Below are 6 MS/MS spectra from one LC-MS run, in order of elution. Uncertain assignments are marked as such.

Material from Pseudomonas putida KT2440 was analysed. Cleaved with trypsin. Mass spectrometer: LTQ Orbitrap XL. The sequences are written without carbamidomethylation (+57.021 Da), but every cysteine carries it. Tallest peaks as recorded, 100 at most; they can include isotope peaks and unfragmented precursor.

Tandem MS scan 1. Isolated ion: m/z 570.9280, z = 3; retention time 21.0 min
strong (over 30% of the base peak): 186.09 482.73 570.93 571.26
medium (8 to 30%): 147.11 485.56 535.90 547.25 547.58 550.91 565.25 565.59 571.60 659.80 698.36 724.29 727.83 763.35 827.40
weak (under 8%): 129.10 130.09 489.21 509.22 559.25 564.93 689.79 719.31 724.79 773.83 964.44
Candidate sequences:
* ANAHDTHHEGNHGSVK, probability 0.90
Modifications: none
Formula: C69H103N27O25
Species: Pseudomonas putida
Fragment annotation: 129.10 [y1-18], 130.09 [y1-17], 147.11 [y1], 186.09 [b2], 482.73 [y9^2], 547.25 [y15^3], 547.58 [y15^3 M+1], 564.93 [parent-18^3], 565.25 [parent-17^3], 565.59 [parent-17^3 M+1], 570.93 [parent^3], 571.26 [parent^3 M+1], 571.60 [parent^3 M+2], 689.79 [b13^2], 698.36 [y7], 719.31 [y13-17^2], 724.29 [b14-18^2], 724.79 [b14-18^2 M+1], 727.83 [y13^2], 763.35 [y14^2], 773.83 [b15-18^2], 827.40 [y8], 964.44 [y9]

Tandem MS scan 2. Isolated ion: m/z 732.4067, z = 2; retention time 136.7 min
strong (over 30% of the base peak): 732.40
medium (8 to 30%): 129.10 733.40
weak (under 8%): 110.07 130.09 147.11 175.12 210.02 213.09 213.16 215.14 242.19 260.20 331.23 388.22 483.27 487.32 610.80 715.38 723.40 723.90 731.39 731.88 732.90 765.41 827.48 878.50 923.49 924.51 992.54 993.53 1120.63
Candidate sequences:
* ETLKNLYDGVAIK, probability 0.50
* ETLKNLYDGVALK, probability 0.50
These differ only by I and L, which have the same mass.
Fragment annotation (first sequence): 129.10 [y1-18], 130.09 [y1-17], 147.11 [y1], 213.09 [b2-18], 215.14 [internal TL], 242.19 [y2-18], 260.20 [y2], 331.23 [y3], 487.32 [y5], 723.40 [parent-18^2], 723.90 [parent-18^2 M+1], 765.41 [y7], 878.50 [y8], 992.54 [y9], 1120.63 [y10]

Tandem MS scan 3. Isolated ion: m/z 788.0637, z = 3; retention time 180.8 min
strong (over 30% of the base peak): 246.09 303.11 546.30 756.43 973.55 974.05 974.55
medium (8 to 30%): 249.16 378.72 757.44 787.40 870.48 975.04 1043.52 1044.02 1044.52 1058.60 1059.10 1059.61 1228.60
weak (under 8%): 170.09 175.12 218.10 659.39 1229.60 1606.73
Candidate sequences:
* LYGFIDRSEFYTNPISVNAR, probability 0.90
Modifications: none
Formula: C108H160N28O32
Species: Pseudomonas putida
Fragment annotation: 175.12 [y1], 249.16 [a2], 378.72 [y7^2], 546.30 [y5], 659.39 [y6], 756.43 [y7], 757.44 [y7 M+1], 870.48 [y8], 1043.52 [y18^2], 1044.02 [y18^2 M+1], 1044.52 [y18^2 M+2], 1228.60 [b10], 1229.60 [b10 M+1], 1606.73 [b13]

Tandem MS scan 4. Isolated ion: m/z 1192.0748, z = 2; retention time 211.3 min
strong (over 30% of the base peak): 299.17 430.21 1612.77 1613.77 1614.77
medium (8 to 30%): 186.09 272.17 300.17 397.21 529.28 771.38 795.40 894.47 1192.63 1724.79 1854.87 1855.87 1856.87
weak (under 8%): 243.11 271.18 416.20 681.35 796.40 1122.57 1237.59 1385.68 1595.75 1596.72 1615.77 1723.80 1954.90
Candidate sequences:
* NAIMVNQPMFDDIVNNGLYSK, probability 0.99
Modifications: none
Formula: C104H163N27O33S2
Species: Pseudomonas putida
Fragment annotation: 186.09 [b2], 243.11 [internal NQ], 271.18 [a3], 299.17 [b3], 300.17 [b3 M+1], 397.21 [y3], 430.21 [b4], 529.28 [b5], 681.35 [y6], 771.38 [b7], 795.40 [y7], 796.40 [y7 M+1], 894.47 [y8], 1122.57 [y10], 1595.75 [y14-17], 1612.77 [y14], 1613.77 [y14 M+1], 1614.77 [y14 M+2], 1615.77 [y14 M+3], 1723.80 [y15-17], 1724.79 [y15-17 M+1], 1854.87 [y16], 1855.87 [y16 M+1], 1856.87 [y16 M+2]

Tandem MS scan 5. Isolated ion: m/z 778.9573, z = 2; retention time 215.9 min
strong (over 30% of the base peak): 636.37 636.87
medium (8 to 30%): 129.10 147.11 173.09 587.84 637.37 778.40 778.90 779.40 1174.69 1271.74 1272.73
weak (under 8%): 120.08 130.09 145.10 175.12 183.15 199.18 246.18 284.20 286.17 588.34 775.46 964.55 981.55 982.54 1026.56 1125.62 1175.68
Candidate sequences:
* TALPPLGNSFISLVK, probability 0.90
Modifications: none
Formula: C73H121N17O20
Species: Pseudomonas putida
Fragment annotation: 120.08 [Imm-F], 129.10 [y1-18], 130.09 [y1-17], 145.10 [a2], 147.11 [y1], 173.09 [b2], 246.18 [y2], 286.17 [b3], 587.84 [y11^2], 588.34 [y11^2 M+1], 636.37 [y12^2], 636.87 [y12^2 M+1], 637.37 [y12^2 M+2], 775.46 [y7-18], 964.55 [y9], 1174.69 [y11], 1175.68 [y11 M+1], 1271.74 [y12], 1272.73 [y12 M+1]

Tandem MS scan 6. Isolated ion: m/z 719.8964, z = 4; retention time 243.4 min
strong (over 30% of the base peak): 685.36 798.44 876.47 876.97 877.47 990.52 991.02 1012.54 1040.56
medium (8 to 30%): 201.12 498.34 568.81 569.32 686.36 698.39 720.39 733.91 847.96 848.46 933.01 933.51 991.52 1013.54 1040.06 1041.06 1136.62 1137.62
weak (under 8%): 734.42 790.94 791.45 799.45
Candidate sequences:
* VTRDNVIVDLGNNAEALLAREDIIPR, probability 0.90
Modifications: none
Formula: C123H210N38O41
Species: Pseudomonas putida
Fragment annotation: 201.12 [b2], 498.34 [y4], 685.36 [b6], 686.36 [b6 M+1], 698.39 [y12^2], 733.91 [y13^2], 734.42 [y13^2 M+1], 790.94 [y14^2], 791.45 [y14^2 M+1], 798.44 [b7], 799.45 [b7 M+1], 847.96 [y15^2], 848.46 [y15^2 M+1], 876.47 [y16^2], 876.97 [y16^2 M+1], 877.47 [y16^2 M+2], 933.01 [y17^2], 933.51 [y17^2 M+1], 990.52 [y18^2], 991.02 [y18^2 M+1], 991.52 [y18^2 M+2], 1012.54 [b9], 1013.54 [b9 M+1], 1040.06 [y19^2], 1040.56 [y19^2 M+1], 1041.06 [y19^2 M+2]